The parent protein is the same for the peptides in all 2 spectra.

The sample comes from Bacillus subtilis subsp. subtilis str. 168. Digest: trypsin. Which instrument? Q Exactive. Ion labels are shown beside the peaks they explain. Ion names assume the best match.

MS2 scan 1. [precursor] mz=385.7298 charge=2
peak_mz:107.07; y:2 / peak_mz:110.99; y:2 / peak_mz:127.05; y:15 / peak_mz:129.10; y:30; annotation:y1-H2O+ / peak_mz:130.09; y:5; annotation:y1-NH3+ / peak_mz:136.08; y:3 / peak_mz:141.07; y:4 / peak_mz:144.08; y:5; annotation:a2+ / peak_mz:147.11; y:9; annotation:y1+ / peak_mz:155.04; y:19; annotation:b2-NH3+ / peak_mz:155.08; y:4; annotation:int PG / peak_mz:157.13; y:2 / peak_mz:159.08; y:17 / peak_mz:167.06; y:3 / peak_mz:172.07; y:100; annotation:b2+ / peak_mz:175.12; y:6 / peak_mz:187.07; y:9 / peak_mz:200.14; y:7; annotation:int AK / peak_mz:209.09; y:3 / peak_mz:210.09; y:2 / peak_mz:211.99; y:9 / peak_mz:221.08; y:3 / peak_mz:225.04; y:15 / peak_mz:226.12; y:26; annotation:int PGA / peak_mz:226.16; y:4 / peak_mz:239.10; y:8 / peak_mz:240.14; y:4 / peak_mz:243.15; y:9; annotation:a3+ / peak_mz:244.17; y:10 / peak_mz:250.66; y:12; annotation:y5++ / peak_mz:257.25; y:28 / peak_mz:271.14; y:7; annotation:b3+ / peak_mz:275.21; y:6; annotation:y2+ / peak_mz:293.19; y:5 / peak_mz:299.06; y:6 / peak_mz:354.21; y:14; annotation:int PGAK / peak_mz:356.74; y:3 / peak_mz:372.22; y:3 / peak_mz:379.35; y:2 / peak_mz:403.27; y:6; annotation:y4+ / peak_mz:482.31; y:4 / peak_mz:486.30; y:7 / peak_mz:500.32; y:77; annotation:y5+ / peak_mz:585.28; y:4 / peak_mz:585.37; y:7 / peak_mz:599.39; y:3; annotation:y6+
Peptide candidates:
1) GNVPGAKK 98%

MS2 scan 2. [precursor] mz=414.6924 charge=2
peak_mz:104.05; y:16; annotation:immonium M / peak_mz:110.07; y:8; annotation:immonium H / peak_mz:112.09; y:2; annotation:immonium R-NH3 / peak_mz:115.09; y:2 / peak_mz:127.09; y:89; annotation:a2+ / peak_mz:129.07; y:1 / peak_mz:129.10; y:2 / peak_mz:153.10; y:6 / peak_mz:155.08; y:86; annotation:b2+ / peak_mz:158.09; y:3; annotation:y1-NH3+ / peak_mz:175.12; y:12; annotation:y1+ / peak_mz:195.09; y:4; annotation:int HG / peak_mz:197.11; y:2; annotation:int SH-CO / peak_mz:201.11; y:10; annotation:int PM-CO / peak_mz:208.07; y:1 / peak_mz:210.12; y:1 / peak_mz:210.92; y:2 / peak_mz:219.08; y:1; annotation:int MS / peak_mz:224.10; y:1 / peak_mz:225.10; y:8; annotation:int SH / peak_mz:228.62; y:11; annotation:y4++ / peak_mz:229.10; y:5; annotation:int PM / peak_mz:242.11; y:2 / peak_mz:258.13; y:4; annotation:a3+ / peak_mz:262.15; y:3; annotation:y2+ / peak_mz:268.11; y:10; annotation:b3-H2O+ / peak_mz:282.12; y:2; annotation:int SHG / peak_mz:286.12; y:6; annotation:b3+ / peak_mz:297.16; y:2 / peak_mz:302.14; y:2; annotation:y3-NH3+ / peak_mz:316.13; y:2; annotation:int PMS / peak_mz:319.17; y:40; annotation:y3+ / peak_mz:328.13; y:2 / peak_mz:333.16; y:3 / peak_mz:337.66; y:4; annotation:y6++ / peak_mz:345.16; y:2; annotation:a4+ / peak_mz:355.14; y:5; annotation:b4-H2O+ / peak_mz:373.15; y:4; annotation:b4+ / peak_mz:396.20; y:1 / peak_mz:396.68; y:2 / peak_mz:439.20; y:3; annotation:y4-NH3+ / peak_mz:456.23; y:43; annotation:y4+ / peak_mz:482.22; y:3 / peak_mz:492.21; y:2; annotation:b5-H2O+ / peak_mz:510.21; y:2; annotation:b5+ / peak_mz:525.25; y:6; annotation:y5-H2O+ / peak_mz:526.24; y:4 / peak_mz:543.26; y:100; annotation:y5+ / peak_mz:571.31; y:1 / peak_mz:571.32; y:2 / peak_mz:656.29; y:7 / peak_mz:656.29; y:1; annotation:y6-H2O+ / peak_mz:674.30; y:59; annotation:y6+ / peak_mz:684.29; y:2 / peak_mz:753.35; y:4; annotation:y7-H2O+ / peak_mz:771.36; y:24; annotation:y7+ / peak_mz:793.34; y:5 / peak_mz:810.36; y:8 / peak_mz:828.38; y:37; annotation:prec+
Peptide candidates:
1) GPMSHGSR 99%

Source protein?
Large ribosomal subunit protein uL3 (rplC, P42920).

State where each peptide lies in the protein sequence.
GPMSHGSR (131-138), GNVPGAKK (190-197).

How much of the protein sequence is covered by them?
16 of 209 residues; coverage 8%.